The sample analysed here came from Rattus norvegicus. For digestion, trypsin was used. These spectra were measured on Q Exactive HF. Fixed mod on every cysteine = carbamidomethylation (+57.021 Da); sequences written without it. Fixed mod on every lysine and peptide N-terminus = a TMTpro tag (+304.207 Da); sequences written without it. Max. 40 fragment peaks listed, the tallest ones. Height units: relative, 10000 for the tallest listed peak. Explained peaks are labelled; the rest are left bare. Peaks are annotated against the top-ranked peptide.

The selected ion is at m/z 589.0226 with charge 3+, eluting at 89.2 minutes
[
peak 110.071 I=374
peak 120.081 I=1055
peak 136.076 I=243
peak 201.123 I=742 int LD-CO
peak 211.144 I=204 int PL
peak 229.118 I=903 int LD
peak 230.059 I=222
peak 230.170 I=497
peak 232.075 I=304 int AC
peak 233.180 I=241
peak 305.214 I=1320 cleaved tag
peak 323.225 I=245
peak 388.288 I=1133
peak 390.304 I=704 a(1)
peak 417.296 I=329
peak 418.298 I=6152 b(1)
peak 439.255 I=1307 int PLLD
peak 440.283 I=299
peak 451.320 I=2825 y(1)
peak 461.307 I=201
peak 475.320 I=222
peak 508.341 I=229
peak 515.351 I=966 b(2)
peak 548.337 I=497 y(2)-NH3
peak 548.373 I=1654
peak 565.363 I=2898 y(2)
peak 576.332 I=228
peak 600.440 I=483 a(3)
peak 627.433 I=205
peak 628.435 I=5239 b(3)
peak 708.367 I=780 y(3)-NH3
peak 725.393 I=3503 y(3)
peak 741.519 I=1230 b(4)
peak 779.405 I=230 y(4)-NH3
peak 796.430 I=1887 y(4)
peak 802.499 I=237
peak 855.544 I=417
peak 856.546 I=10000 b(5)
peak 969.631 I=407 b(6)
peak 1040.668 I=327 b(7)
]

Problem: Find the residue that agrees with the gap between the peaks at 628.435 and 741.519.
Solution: A gap of 113.084 fits leucine or isoleucine (L/I), residue mass 113.084.

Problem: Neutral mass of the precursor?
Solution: With 1.00728 as the proton mass, (m/z − 1.00728) × 3 = 1764.046 Da.

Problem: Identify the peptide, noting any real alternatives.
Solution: LPLLDIACNK - firm, 99%

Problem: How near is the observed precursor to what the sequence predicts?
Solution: Computed m/z 589.0228, giving -0.3 ppm error.

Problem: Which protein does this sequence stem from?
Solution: Phytanoyl-CoA hydroxylase-interacting protein (Phyhip, Q568Z9), residues 254 to 263.

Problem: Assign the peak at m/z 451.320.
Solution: m/z 451.320 is labelled y(1), which refers to the last residue (K), charge 1+.

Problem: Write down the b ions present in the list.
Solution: b1, b2, b3, b4, b5, b6 and b7.